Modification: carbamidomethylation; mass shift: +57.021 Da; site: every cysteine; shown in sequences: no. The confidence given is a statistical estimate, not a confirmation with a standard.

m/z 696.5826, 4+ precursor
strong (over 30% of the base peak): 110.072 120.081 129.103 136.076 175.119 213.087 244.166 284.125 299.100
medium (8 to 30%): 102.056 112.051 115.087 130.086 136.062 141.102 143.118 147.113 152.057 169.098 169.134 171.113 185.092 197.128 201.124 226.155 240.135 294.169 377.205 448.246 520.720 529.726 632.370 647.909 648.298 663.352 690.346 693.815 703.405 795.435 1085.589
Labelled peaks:
* 147.113 = y1 +K
* 377.205 = y3 +TE
* 448.246 = y4 +A
* 632.370 = y6 +AI
* 703.405 = y7 +A
* 1085.589 = y11
* 690.346 = y13++ +M[Oxidation]F
* 294.169 = b2 +RH
* 129.103 = y1-H2O
* 130.086 = y1-NH3
* 529.726 = b9-H2O++
* 693.815 = b12-H2O++
* 284.125 = int PDA
* 102.056 = imm. E
* 110.072 = imm. H
* 120.081 = imm. F
Peptide: RHS[Phospho]GLDQTTINTM[Oxidation]FPDAVAAIATEK (unlikely, 35%); or RHSGLDQT[Phospho]TINTM[Oxidation]FPDAVAAIATEK (unlikely, 20%); or RHSGLDQTT[Phospho]INTM[Oxidation]FPDAVAAIATEK (unlikely, 20%); or RHSGLDQTTINT[Phospho]M[Oxidation]FPDAVAAIATEK (unlikely, 10%)
Positional isomers that this scan does not fully resolve.
Species: Neurospora crassa
Observed mass: 2782.301 Da

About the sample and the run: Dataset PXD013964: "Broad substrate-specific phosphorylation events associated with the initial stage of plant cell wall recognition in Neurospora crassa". The sample was taken from Neurospora crassa. The sample: strain: FGSC 2489; genotype: wild type; medium: Vogel's salts, pre-grown on 2% sucrose; treatment: D-glucose; dose: 2 mM; time: 2 minute; extract: IMAC phosphopeptide enrichment. The digesting enzyme was trypsin. Measurements were performed with Q Exactive as the instrument.